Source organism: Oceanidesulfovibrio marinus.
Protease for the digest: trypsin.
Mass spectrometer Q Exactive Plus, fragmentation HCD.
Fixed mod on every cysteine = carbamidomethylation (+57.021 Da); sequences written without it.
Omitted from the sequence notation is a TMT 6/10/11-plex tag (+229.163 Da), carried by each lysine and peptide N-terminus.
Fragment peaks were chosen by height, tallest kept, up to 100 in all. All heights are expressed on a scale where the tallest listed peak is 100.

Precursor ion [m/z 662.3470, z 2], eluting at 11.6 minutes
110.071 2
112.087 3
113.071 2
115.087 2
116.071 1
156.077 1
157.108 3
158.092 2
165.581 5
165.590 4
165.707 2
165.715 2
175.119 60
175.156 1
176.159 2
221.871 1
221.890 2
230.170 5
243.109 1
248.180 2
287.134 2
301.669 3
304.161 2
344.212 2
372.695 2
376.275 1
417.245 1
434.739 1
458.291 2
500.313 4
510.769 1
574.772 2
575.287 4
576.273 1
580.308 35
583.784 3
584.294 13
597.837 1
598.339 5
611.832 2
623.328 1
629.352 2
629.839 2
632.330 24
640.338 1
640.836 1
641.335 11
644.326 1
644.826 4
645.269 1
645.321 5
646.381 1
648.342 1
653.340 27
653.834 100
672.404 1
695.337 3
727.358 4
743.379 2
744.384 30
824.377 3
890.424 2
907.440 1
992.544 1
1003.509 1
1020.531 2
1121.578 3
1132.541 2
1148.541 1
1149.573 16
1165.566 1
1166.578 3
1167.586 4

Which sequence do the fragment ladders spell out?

The precursor's neutral mass is 1322.679 Da, given m/z 662.3470 and charge 2+.

We read the y series from the C-terminus, starting from water plus a proton (19.018):
y1 175.119: +156.101 = R
y2 304.161: +129.042 = E
y3 417.245: +113.084 = L/I
y4 580.308: +163.063 = Y
y5 695.337: +115.029 = D
y6 824.377: +129.040 = E
From: last y ion; to: whole peptide (MH+); difference: 499.31 = maybe N + R, after taking off the terminal +229.16; order not shown

Stepping through the b ions from the N-terminus, beginning from a proton (1.007):
b1 344.212: +343.205 = N with the terminal +229.16
b2 500.313: +156.101 = R
b3 629.352: +129.039 = E
b4 744.384: +115.032 = D
b5 907.440: +163.056 = Y
b6 1020.531: +113.091 = L/I
b7 1149.573: +129.042 = E
Spacing between the final b ion and MH+ minus water: 156.10 = R

So the match is NREDYLER, and its mass works out to 1322.678 Da. These steps cannot tell L from I.

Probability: 99%
What each peak is: R-NH3 immonium (112.087), y1-H2O (157.108), y1-NH3 (158.092), y1 (175.119), tag ion (230.170), y2-NH3 (287.134), y2 (304.161), b1 (344.212), b4^2+ (372.695), y3 (417.245), b2 (500.313), b6^2+ (510.769), b7^2+ (575.287), y4 (580.308), b3 (629.352), prec-H2O^2+ (653.340), prec-NH3^2+ (653.834), y5 (695.337), b4-NH3 (727.358), b4 (744.384), y6 (824.377), b5-NH3 (890.424), b5 (907.440), b6-NH3 (1003.509), b6 (1020.531), a7 (1121.578), b7-NH3 (1132.541), b7 (1149.573)